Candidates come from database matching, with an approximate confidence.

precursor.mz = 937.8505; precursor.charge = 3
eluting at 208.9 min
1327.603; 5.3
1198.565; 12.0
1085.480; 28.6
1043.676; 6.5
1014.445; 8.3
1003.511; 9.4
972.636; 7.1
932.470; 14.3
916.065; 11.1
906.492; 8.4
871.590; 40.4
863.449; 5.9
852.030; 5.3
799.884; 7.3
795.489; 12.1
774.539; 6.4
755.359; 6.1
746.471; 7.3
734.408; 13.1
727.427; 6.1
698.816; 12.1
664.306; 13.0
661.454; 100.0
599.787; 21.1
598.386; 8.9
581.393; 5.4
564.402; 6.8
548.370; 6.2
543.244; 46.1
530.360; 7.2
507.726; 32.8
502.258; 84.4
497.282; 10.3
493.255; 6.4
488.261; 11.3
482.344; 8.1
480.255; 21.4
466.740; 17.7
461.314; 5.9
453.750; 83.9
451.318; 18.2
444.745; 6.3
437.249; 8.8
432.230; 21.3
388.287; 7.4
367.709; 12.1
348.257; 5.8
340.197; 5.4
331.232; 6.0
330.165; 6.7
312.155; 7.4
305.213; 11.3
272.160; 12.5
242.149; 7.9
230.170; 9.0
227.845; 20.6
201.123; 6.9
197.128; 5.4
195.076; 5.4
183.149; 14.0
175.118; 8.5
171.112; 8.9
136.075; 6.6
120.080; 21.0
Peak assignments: internal AV 171.11; internal SI 201.12; internal AVA 242.15; internal SIA 272.16; whole tag 305.21; internal IES-H2O 312.16; internal IES 330.17; y3++ 331.23; b4++ 367.71; b5++ 432.23; b1 461.31; b6++ 507.73; internal PK[+304.2071] 530.36; b7++ 543.24; y2 564.40; y9-H2O++ 598.39; b8++ 599.79; y3 661.45; b9++ 664.31; b10-H2O++ 698.82; b4 734.41; b11-H2O++ 755.36; y4 774.54; b12++ 799.88; b5 863.45; y5 871.59; y6 972.64; b6 1014.45; y7 1043.68; b7 1085.48; b8 1198.57; b9 1327.60
Leading candidate: [+304.2071]-RGTDEC[+47.9847]AIESIAVAATPIPK[+304.2071]L - strong
Modifications: a TMTpro tag on the N-terminus, trioxidation on C6 and a TMTpro tag on K20
Elemental formula: C109[13C]14H209N27[15N]4O40S
Theoretical neutral mass: 2810.5345 Da
Backbone bonds with an ion: 14 of 20
Protein: Dipeptidyl peptidase 1 (CTSC, P53634)
Residues: 443-463
Organism: Homo sapiens
Observed mass: 2810.530 Da
Order not shown by the fragments: G2-D4, S10-A12, V13-A14, K20-L21

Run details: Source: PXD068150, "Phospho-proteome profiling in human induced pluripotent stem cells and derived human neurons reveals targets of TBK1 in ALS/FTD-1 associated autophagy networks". The sample material stems from Homo sapiens. The proteins had been digested by trypsin. These are HCD spectra.